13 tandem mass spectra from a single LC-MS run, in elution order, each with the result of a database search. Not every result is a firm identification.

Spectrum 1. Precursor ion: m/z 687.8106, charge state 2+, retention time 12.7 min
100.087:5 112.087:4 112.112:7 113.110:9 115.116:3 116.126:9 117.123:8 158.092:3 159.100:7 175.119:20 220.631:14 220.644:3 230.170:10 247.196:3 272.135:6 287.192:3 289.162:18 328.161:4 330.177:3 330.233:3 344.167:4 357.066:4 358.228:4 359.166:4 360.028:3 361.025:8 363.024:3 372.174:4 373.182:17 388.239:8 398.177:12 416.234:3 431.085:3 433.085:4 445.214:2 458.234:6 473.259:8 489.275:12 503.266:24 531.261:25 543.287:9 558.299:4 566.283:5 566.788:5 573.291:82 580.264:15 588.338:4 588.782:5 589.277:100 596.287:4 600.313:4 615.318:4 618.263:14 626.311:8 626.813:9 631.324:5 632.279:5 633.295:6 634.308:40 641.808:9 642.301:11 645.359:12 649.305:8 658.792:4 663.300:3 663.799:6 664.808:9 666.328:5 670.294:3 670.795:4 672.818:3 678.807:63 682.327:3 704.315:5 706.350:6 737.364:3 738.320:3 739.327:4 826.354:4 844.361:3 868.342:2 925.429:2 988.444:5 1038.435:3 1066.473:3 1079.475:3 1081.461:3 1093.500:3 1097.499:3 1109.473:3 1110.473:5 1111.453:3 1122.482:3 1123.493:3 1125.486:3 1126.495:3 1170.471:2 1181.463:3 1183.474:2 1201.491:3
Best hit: no reliable match

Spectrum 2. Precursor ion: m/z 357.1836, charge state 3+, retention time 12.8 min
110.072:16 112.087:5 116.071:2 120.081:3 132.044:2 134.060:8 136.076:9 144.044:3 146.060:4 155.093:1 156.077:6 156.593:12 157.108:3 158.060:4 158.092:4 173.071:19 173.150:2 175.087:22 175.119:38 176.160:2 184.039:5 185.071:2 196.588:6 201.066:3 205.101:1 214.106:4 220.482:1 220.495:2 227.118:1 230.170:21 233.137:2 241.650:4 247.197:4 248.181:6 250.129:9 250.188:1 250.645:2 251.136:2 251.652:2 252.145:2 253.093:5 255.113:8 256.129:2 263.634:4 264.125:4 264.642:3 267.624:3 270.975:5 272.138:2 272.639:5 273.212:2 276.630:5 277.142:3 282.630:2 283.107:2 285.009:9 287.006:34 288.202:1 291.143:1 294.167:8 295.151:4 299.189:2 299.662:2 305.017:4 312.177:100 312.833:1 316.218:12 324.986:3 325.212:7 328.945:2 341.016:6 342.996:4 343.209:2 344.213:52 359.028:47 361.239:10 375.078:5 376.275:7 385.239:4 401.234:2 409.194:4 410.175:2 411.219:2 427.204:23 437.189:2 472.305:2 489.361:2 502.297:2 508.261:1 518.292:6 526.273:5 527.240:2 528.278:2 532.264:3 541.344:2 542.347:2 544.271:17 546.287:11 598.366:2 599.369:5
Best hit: unidentified

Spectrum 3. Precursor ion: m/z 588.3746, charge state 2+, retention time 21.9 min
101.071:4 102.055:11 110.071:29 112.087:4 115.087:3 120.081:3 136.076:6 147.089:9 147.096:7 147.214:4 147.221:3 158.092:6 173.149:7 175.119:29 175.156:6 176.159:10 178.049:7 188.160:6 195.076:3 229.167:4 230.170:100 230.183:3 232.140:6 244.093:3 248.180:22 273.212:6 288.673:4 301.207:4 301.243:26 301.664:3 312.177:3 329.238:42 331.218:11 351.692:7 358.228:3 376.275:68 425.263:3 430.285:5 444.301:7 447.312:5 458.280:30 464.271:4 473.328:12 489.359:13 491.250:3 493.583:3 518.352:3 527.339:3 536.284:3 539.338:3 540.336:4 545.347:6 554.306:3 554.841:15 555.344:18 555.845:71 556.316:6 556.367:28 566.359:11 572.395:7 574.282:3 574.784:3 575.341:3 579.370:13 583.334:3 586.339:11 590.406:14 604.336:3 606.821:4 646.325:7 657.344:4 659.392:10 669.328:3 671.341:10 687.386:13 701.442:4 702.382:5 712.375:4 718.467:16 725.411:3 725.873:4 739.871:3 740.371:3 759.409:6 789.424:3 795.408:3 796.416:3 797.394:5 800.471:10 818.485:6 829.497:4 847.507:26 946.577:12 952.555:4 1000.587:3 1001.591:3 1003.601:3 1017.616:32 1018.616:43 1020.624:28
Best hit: unidentified

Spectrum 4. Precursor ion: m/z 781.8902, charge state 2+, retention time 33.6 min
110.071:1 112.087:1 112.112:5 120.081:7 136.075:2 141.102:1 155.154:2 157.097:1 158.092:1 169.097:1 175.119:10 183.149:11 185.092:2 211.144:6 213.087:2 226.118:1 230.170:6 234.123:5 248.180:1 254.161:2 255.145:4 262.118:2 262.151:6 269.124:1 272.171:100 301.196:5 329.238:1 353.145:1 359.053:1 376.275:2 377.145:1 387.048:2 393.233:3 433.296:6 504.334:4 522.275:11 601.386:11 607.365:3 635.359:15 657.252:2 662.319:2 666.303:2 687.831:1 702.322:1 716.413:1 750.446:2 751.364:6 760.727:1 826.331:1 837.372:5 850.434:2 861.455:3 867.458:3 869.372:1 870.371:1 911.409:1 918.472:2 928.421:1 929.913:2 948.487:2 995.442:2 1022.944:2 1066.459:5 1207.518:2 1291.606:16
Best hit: (tmt)-YEIPESPMDPR, 90%
Labelled peaks: 112.087 (immonium R-NH3), 136.075 (immonium Y), 157.097 (internal SP-CO), 158.092 (y(1)-NH3), 175.119 (y(1)), 183.149 (internal IP-CO), 185.092 (internal SP), 211.144 (internal IP), 213.087 (internal DP), 230.170 (cleaved tag), 254.161 (y(2)-H2O), 255.145 (y(2)-NH3), 272.171 (y(2)), 393.233 (b(1)), 522.275 (b(2)), 607.365 (a(3)), 635.359 (b(3)), 657.252 (internal PESPMD), 702.322 (y(6)), 861.455 (b(5)), 928.421 (y(8)), 948.487 (b(6)), 1291.606 (b(9))

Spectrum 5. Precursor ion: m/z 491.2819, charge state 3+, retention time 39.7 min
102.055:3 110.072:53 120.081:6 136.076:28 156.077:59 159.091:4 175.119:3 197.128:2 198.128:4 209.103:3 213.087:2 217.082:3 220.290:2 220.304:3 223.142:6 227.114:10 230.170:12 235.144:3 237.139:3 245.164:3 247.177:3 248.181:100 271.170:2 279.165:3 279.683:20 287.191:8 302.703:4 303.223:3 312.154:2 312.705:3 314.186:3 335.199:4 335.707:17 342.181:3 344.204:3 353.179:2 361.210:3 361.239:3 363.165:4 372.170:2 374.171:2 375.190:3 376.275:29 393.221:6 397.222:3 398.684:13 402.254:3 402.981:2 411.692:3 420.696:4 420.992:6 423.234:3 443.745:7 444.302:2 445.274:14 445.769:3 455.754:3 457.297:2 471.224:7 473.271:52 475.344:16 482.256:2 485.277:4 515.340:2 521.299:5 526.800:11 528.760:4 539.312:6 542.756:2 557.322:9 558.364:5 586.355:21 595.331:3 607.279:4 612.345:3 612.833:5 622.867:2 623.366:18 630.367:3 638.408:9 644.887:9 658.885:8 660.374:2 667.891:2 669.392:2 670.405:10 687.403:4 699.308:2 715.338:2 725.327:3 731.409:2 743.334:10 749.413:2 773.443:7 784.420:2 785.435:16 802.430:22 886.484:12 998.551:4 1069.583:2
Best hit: no reliable match

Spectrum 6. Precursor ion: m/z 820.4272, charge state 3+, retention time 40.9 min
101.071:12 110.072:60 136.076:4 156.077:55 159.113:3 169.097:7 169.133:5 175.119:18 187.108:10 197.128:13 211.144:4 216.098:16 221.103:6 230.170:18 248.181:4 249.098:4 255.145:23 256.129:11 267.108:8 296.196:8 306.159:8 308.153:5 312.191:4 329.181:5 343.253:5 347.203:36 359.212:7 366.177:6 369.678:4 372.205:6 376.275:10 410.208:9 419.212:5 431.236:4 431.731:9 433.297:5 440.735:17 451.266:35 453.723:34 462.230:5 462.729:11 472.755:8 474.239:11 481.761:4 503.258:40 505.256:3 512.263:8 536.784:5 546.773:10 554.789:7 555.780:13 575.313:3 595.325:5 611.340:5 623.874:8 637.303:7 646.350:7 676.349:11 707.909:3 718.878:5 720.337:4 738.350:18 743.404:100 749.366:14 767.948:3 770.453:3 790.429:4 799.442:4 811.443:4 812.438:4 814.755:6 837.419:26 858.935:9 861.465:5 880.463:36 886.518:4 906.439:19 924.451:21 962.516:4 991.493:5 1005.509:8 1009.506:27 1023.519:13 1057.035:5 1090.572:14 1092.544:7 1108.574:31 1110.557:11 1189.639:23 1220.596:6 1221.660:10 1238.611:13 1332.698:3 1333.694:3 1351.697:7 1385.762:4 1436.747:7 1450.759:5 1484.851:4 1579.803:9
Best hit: unassigned

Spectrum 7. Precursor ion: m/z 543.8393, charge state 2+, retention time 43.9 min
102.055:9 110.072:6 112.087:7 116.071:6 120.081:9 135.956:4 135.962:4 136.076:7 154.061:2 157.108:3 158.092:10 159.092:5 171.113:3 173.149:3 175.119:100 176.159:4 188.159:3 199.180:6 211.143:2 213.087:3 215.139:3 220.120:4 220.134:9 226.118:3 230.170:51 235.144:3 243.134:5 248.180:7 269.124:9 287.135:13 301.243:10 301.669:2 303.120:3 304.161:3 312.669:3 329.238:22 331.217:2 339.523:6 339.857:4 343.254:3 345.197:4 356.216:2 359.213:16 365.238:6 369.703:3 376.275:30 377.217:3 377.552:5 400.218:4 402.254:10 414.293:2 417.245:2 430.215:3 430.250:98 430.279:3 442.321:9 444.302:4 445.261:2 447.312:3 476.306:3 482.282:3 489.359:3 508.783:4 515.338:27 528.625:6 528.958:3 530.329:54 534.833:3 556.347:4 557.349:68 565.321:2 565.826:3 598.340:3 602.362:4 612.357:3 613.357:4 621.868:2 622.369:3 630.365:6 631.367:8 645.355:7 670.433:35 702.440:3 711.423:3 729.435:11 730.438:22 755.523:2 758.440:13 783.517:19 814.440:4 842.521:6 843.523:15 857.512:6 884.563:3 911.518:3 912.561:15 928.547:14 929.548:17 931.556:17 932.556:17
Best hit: (tmt)-VLDLIER, 90%
Labelled peaks: 102.055 (immonium E), 112.087 (immonium R-NH3), 157.108 (y(1)-H2O), 158.092 (y(1)-NH3), 175.119 (y(1)), 230.170 (cleaved tag), 287.135 (y(2)-NH3), 301.243 (a(1)), 304.161 (y(2)), 329.238 (b(1)), 356.216 (internal LIE), 400.218 (y(3)-NH3), 417.245 (y(3)), 442.321 (b(2)), 530.329 (y(4)), 534.833 (precursor-H2O²⁺), 557.349 (b(3)), 645.355 (y(5)), 670.433 (b(4)), 755.523 (a(5)), 758.440 (y(6)), 783.517 (b(5)), 884.563 (a(6)), 912.561 (b(6))

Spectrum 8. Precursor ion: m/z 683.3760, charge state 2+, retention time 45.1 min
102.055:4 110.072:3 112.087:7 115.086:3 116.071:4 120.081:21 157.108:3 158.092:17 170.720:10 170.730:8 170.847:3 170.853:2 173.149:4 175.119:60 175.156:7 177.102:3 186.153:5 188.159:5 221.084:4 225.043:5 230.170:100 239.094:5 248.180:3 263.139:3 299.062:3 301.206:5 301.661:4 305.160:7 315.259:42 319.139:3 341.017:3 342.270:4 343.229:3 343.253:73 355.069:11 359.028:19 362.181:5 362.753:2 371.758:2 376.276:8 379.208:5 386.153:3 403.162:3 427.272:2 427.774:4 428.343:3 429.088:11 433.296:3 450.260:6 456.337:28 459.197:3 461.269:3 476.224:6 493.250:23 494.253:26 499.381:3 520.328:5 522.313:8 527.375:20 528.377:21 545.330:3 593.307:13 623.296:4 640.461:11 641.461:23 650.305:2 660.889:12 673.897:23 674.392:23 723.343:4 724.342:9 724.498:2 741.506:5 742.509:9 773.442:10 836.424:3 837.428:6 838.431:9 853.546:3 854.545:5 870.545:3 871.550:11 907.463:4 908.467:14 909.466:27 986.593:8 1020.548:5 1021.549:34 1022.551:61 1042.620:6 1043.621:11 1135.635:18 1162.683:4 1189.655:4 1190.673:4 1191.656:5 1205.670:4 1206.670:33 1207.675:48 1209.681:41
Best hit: no peptide assigned
Several fragments fit a peptide of similar m/z: (tmt)-ILAITENGFR (2+, m/z 681.90): 175.119 (y(1)), 379.208 (y(3)), 456.337 (b(2)), 493.250 (y(4)), 527.375 (b(3)), 640.461 (b(4)), 723.343 (y(6)), 741.506 (b(5)), 836.424 (y(7)), 870.545 (b(6)), 907.463 (y(8)), 1020.548 (y(9))

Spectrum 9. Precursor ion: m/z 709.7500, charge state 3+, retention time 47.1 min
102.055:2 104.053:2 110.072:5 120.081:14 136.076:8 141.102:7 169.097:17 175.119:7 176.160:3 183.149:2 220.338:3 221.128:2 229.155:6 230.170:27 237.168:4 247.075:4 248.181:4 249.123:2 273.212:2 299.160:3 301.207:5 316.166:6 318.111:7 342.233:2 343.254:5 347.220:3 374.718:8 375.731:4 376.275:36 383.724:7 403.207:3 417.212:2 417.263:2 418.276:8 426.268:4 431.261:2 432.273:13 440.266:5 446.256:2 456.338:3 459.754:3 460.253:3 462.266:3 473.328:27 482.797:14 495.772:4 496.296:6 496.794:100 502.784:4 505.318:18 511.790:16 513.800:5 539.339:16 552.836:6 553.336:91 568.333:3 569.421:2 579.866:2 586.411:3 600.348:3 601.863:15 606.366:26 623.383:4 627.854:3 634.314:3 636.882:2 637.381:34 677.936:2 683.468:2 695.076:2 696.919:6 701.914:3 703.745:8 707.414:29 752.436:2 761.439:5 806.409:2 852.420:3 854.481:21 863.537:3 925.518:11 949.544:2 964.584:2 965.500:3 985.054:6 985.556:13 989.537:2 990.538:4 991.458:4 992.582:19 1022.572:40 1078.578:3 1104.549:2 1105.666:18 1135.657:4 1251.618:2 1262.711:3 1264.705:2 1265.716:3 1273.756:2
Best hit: no reliable match

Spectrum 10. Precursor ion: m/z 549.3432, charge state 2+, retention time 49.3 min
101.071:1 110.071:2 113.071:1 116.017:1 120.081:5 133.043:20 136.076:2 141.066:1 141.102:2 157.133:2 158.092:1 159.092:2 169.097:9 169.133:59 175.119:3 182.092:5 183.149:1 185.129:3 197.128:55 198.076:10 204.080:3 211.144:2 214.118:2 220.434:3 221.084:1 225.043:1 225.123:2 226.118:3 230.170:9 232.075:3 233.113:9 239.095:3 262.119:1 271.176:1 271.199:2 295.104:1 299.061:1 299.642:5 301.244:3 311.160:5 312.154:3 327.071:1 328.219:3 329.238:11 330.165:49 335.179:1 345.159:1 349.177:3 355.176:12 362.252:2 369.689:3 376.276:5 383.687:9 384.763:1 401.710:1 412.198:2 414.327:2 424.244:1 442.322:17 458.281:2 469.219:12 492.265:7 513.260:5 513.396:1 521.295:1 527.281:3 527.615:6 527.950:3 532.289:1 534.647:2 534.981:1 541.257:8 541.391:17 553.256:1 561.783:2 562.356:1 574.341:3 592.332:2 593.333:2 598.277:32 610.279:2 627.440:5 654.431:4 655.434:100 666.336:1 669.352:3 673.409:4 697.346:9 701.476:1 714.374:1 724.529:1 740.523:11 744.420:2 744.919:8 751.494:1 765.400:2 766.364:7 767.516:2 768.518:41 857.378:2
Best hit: (tmt)-VIVNIPVD, 80%
Labelled peaks: 230.170 (cleaved tag), 233.113 (y(2)), 301.244 (a(1)), 312.154 (y(3)-H2O), 329.238 (b(1)), 330.165 (y(3)), 414.327 (a(2)), 442.322 (b(2)), 513.396 (a(3)), 541.391 (b(3)), 627.440 (a(4)), 655.434 (b(4)), 740.523 (a(5)), 751.494 (b(5)-NH3), 768.518 (b(5))

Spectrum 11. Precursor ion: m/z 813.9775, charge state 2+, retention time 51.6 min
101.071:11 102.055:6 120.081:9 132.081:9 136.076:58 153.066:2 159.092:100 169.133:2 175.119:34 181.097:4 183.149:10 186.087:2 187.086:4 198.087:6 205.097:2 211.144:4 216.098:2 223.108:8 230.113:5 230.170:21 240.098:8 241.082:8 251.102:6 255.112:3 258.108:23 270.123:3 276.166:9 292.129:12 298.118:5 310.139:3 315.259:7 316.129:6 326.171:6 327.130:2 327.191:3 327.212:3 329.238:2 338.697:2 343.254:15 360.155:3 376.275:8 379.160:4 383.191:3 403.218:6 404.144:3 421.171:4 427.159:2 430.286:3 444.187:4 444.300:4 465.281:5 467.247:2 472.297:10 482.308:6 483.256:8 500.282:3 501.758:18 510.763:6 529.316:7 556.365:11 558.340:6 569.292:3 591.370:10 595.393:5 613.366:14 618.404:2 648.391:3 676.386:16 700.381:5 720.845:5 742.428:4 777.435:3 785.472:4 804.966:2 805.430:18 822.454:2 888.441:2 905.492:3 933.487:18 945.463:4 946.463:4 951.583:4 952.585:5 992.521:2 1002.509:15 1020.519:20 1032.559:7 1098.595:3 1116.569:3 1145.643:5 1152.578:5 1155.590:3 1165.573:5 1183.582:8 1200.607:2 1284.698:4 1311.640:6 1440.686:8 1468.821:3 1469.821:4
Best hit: (tmt)-LSVC(cam)TLELPPLR, 80%
Labelled peaks: 102.055 (immonium E), 175.119 (y(1)), 230.170 (cleaved tag), 315.259 (a(1)), 343.254 (b(1)), 430.286 (b(2)), 465.281 (y(4)-NH3), 482.308 (y(4)), 595.393 (y(5)), 804.966 (precursor-H2O²⁺), 1032.559 (b(7)), 1098.595 (y(9)), 1145.643 (b(8)), 1284.698 (y(11))

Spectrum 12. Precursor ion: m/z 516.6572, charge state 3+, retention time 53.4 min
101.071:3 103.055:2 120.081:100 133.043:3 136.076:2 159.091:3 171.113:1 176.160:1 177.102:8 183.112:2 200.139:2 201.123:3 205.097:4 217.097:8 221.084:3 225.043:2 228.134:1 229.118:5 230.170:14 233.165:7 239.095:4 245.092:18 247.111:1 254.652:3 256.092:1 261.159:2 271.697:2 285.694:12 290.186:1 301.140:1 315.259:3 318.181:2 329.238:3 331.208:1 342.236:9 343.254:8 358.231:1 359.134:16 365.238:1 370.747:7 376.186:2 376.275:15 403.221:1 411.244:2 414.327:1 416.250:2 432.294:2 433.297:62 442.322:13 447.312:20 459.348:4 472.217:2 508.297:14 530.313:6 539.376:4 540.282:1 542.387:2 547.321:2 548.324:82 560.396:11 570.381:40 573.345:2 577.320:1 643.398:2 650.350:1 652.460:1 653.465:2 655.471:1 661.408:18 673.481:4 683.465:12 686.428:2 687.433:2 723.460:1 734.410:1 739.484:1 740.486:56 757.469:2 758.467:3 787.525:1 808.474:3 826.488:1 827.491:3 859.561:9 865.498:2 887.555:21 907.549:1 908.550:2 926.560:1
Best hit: (tmt)-LVRAAHSHAK(tmt), 60%
Labelled peaks: 230.170 (cleaved tag), 315.259 (a(1)), 343.254 (b(1)), 376.275 (y(1)), 414.327 (a(2)), 442.322 (b(2)), 447.312 (y(2))

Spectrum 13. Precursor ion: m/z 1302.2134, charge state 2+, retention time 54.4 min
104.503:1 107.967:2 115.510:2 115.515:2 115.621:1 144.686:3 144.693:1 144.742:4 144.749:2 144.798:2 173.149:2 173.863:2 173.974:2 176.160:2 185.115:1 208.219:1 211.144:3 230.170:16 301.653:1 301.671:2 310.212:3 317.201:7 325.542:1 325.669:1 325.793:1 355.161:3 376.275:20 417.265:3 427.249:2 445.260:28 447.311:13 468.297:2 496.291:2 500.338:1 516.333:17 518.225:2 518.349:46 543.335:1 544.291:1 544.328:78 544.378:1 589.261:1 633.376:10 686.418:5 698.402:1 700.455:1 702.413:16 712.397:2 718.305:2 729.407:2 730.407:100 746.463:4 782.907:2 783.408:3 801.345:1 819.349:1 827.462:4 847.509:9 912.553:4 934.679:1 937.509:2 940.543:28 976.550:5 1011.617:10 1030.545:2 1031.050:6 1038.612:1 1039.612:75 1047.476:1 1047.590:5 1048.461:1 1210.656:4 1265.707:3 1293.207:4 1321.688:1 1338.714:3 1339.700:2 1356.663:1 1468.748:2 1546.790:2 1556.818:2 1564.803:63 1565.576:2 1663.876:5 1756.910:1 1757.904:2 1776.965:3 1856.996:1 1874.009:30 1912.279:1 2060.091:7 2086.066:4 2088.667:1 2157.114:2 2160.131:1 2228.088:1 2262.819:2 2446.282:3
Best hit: unidentified

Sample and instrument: The sample originates from Oceanidesulfovibrio marinus. The sample: run type: fraction series; strain: CS1; material: cells. Proteins were subjected to digestion with trypsin. Measured on Q Exactive Plus (HCD).